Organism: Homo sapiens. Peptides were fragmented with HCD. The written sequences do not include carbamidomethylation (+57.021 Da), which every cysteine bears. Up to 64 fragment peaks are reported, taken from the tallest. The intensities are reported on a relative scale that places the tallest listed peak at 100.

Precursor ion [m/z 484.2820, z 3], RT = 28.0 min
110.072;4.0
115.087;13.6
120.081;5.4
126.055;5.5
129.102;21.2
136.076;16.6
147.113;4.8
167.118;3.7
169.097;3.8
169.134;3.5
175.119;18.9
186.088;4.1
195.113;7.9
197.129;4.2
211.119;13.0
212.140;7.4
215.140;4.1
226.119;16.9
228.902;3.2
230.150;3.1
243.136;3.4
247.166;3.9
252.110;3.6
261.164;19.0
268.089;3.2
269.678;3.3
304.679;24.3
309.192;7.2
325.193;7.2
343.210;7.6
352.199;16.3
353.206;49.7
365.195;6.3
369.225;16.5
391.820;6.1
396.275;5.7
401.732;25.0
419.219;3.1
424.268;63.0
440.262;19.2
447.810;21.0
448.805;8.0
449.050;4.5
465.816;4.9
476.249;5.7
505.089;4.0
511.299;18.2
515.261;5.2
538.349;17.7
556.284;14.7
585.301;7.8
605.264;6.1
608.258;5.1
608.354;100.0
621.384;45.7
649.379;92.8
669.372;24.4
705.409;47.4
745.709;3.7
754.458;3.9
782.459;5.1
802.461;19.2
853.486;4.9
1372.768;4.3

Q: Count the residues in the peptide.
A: Peptide length = 14 residues.

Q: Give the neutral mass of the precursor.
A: A neutral mass of 1449.824 Da follows from (m/z − 1.00728) × 3.

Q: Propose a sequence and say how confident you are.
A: ARPVPQPPPAAPPR [99%]

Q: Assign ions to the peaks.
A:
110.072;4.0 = none
115.087;13.6 = none
120.081;5.4 = none
126.055;5.5 = none
129.102;21.2 = none
136.076;16.6 = none
147.113;4.8 = none
167.118;3.7 = int(PP-CO)
169.097;3.8 = int(PA)
169.134;3.5 = int(PV-CO)
175.119;18.9 = y1
186.088;4.1 = none
195.113;7.9 = int(PP)
197.129;4.2 = int(PV)
211.119;13.0 = b2-NH3
212.140;7.4 = none
215.140;4.1 = none
226.119;16.9 = int(PQ)
228.902;3.2 = none
230.150;3.1 = none
243.136;3.4 = none
247.166;3.9 = none
252.110;3.6 = none
261.164;19.0 = b5^2
268.089;3.2 = none
269.678;3.3 = none
304.679;24.3 = y6^2
309.192;7.2 = none
325.193;7.2 = none
343.210;7.6 = none
352.199;16.3 = y3-NH3
353.206;49.7 = y7^2
365.195;6.3 = none
369.225;16.5 = y3
391.820;6.1 = none
396.275;5.7 = a4
401.732;25.0 = y8^2
419.219;3.1 = none
424.268;63.0 = b4
440.262;19.2 = y4
447.810;21.0 = none
448.805;8.0 = none
449.050;4.5 = none
465.816;4.9 = none
476.249;5.7 = none
505.089;4.0 = none
511.299;18.2 = y5
515.261;5.2 = none
538.349;17.7 = none
556.284;14.7 = none
585.301;7.8 = none
605.264;6.1 = none
608.258;5.1 = none
608.354;100.0 = y6
621.384;45.7 = a6
649.379;92.8 = b6
669.372;24.4 = none
705.409;47.4 = y7
745.709;3.7 = none
754.458;3.9 = none
782.459;5.1 = none
802.461;19.2 = y8
853.486;4.9 = none
1372.768;4.3 = none

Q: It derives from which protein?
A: Angiopoietin-related protein 2 (ANGPTL2, Q9UKU9), residues 210 to 223.